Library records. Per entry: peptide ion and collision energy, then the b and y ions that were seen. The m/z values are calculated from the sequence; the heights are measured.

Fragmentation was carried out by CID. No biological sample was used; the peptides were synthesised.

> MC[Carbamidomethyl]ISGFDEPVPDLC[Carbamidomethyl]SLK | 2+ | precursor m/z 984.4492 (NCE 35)
[292.078,2] = b2
[347.229,2] = y3
[405.162,4] = b3
[492.194,3] = b4
[507.260,7] = y4
[549.216,1] = b5
[620.344,10] = y5
[696.284,6] = b6
[735.371,2] = y6
[811.311,11] = b7
[832.423,100] = y7
[838.914,4] = y15 2+
[918.929,2] = y16 2+
[931.492,3] = y8
[940.354,20] = b8
[1028.544,77] = y9
[1136.475,44] = b10
[1157.587,20] = y10
[1272.614,31] = y11
[1348.555,4] = b12
[1419.682,9] = y12
[1461.639,6] = b13
[1476.704,14] = y13
[1563.736,19] = y14
[1621.670,3] = b14
[1676.820,5] = y15
[1821.786,3] = b16

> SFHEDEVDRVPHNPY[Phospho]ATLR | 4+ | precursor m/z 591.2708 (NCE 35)
[175.119,2] = y1
[235.108,6] = b2
[288.203,2] = y2
[351.162,2] = y8 3+
[372.167,6] = b3
[373.143,2] = b6 2+
[389.251,4] = y3
[400.689,74] = y6 2+
[405.519,3] = b10 3+
[416.536,2] = y10 3+
[422.677,2] = b7 2+
[457.710,30] = y7 2+
[460.288,10] = y4
[468.570,17] = y11 3+
[480.191,1] = b8 2+
[483.557,7] = b12 3+
[501.209,5] = b4
[506.912,3] = y12 3+
[521.571,44] = b13 3+
[526.240,9] = y8 2+
[539.935,19] = y13 3+
[553.922,11] = b14 3+
[558.241,8] = b9 2+
[574.766,15] = y9 2+
[582.949,30] = y14 3+
[607.775,19] = b10 2+
[616.236,11] = b5
[621.291,11] = y15 3+
[624.300,5] = y10 2+
[634.932,7] = b15 3+
[656.302,12] = b11 2+
[658.611,24] = b16 3+
[664.305,49] = y16 3+
[692.293,2] = b17 3+
[702.351,5] = y11 2+
[703.317,8] = y5
[709.992,100] = y17 3+
[724.831,41] = b12 2+
[729.988,1] = b18 3+
[745.279,6] = b6
[759.864,4] = y12 2+
[781.853,24] = b13 2+
[800.370,42] = y6
[809.398,3] = y13 2+
[830.379,2] = b14 2+
[844.347,2] = b7
[914.413,5] = y7
[931.433,3] = y15 2+
[959.374,3] = b8
[995.955,1] = y16 2+
[1037.936,1] = b17 2+
[1214.544,7] = b10

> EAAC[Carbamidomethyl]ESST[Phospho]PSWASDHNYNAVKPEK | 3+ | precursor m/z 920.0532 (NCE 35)
[272.124,2] = b3
[276.155,3] = y2
[336.208,1] = y6 2+
[373.208,30] = y3
[432.155,5] = b4
[474.761,3] = y8 2+
[501.303,19] = y4
[531.783,3] = y9 2+
[561.197,7] = b5
[600.372,28] = y5
[648.229,2] = b6
[657.826,9] = y11 2+
[671.409,9] = y6
[701.341,28] = y12 2+
[735.261,5] = b7
[736.860,31] = y13 2+
[785.452,17] = y7
[829.900,41] = y14 2+
[848.801,14] = b15 2+
[873.416,15] = y15 2+
[905.822,11] = b16 2+
[921.942,8] = y16 2+
[948.515,7] = y8
[987.354,3] = b17 2+
[1012.449,13] = y17 2+
[1013.328,7] = b9
[1055.965,38] = y18 2+
[1062.558,7] = y9
[1079.894,3] = b19 2+
[1100.360,100] = b10
[1129.428,7] = b20 2+
[1164.002,27] = y20 2+
[1193.476,5] = b21 2+
[1199.617,12] = y10
[1244.018,9] = y21 2+
[1279.536,17] = y22 2+
[1286.439,2] = b11
[1306.523,3] = b23 2+
[1314.644,2] = y11
[1357.477,2] = b12
[1444.509,2] = b13
[1472.713,2] = y13
[1559.536,1] = b14

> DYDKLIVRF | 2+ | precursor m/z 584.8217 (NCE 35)
[166.086,1] = y1
[279.098,11] = b2
[322.187,15] = y2
[388.263,23] = y6 2+
[394.124,12] = b3
[421.256,36] = y3
[445.777,32] = y7 2+
[502.282,42] = b8 2+
[522.219,10] = b4
[527.308,95] = y8 2+
[534.340,86] = y4
[635.304,25] = b5
[647.424,100] = y5
[748.388,13] = b6
[775.519,27] = y6
[847.456,7] = b7
[890.546,21] = y7
[1003.557,12] = b8

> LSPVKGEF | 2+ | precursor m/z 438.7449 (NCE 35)
[166.086,2] = y1
[201.123,18] = b2
[338.687,100] = y6 2+
[356.205,2] = b7 2+
[382.203,1] = y7 2+
[676.366,44] = y6
[711.404,2] = b7
[763.398,1] = y7

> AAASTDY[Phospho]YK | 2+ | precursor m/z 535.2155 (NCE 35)
[214.119,12] = b3
[301.151,7] = b4
[385.144,2] = y5 2+
[402.198,4] = b5
[428.660,3] = y6 2+
[464.178,34] = y7 2+
[499.697,16] = y8 2+
[517.225,100] = b6
[553.206,10] = y3
[668.233,24] = y4
[769.280,29] = y5
[856.312,42] = y6
[923.318,5] = b8
[927.350,45] = y7
[998.387,1] = y8

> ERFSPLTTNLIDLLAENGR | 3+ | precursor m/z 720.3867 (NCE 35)
[217.113,1] = b3 2+
[232.140,6] = y2
[286.151,4] = b2
[330.177,2] = y6 2+
[346.183,12] = y3
[365.698,3] = b6 2+
[416.222,1] = b7 2+
[433.219,3] = b3
[444.233,4] = y8 2+
[466.745,1] = b8 2+
[475.226,57] = y4
[500.775,4] = y9 2+
[520.251,5] = b4
[546.263,75] = y5
[557.317,4] = y10 2+
[580.309,36] = b10 2+
[617.304,3] = b5
[636.851,40] = b11 2+
[659.347,36] = y6
[664.862,7] = y12 2+
[694.364,40] = b12 2+
[730.388,7] = b6
[750.906,39] = b13 2+
[772.431,14] = y7
[807.448,81] = b14 2+
[820.454,8] = y15 2+
[831.436,6] = b7
[842.967,100] = b15 2+
[887.458,45] = y8
[907.488,42] = b16 2+
[932.484,6] = b8
[937.505,3] = y17 2+
[964.510,19] = b17 2+
[993.021,2] = b18 2+
[1000.542,20] = y9
[1046.526,4] = b9
[1113.626,3] = y10
[1159.611,4] = b10
[1227.669,1] = y11
[1272.695,5] = b11
[1387.722,3] = b12

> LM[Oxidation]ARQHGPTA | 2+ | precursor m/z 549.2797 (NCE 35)
[191.103,3] = y2
[288.155,15] = y3
[308.665,2] = b5 2+
[345.177,15] = y4
[377.195,10] = b6 2+
[405.706,19] = b7 2+
[419.220,2] = y8 2+
[454.232,15] = b8 2+
[482.236,16] = y5
[488.265,3] = b4
[492.738,2] = y9 2+
[504.756,100] = b9 2+
[616.324,17] = b5
[753.382,56] = b6
[810.404,30] = b7

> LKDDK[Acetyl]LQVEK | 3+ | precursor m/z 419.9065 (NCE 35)
[147.113,14] = y1
[242.186,12] = b2
[252.145,10] = y4 2+
[276.155,16] = y2
[308.687,14] = y5 2+
[321.676,42] = b5 2+
[357.213,5] = b3
[375.224,65] = y3
[378.219,41] = b6 2+
[393.740,7] = y6 2+
[442.248,23] = b7 2+
[451.253,2] = y7 2+
[472.240,5] = b4
[491.782,9] = b8 2+
[503.282,100] = y4
[508.767,16] = y8 2+
[556.303,20] = b9 2+
[572.814,32] = y9 2+
[616.366,39] = y5
[642.346,48] = b5
[755.430,16] = b6
[883.488,3] = b7
[982.557,1] = b8

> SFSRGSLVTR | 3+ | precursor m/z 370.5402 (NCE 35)
[188.121,2] = y3 2+
[235.108,10] = b2
[244.663,2] = y4 2+
[276.167,7] = y2
[375.235,8] = y3
[394.741,1] = y7 2+
[417.727,1] = b8 2+
[438.257,100] = y8 2+
[488.319,2] = y4
[511.791,4] = y9 2+
[735.378,1] = b7

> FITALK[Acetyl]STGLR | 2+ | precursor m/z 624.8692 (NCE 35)
[175.119,1] = y1
[261.160,19] = b2
[267.156,1] = y5 2+
[288.203,12] = y2
[345.224,45] = y3
[352.208,1] = y6 2+
[358.721,2] = b6 2+
[362.207,17] = b3
[402.237,2] = b7 2+
[408.751,13] = y7 2+
[433.245,18] = b4
[444.269,3] = y8 2+
[446.272,33] = y4
[481.271,6] = b9 2+
[494.793,73] = y9 2+
[533.304,91] = y5
[537.813,5] = b10 2+
[546.329,28] = b5
[551.335,2] = y10 2+
[703.410,95] = y6
[716.434,55] = b6
[803.466,17] = b7
[816.494,54] = y7
[887.531,42] = y8
[904.514,12] = b8
[961.535,12] = b9
[988.579,100] = y9
[1074.619,20] = b10
[1101.663,5] = y10

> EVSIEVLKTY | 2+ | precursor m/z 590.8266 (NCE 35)
[182.081,16] = y1
[229.118,11] = b2
[283.129,70] = y2
[316.150,3] = b3
[411.224,87] = y3
[429.234,6] = b4
[433.255,2] = y7 2+
[449.766,2] = b8 2+
[476.771,10] = y8 2+
[500.290,11] = b9 2+
[524.308,53] = y4
[526.305,2] = y9 2+
[558.277,8] = b5
[623.376,31] = y5
[657.345,13] = b6
[752.419,100] = y6
[770.429,37] = b7
[865.503,8] = y7
[898.524,51] = b8
[952.535,32] = y8
[999.572,34] = b9

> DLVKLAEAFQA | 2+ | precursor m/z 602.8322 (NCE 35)
[218.114,11] = y2
[229.118,3] = b2
[328.187,7] = b3
[365.182,10] = y3
[420.745,2] = b8 2+
[436.219,11] = y4
[456.282,4] = b4
[488.777,6] = y9 2+
[494.279,19] = b9 2+
[545.319,5] = y10 2+
[558.308,100] = b10 2+
[565.262,19] = y5
[569.366,8] = b5
[636.299,2] = y6
[640.403,27] = b6
[749.383,5] = y7
[769.445,28] = b7
[840.483,20] = b8
[877.478,5] = y8
[976.546,3] = y9
[987.551,38] = b9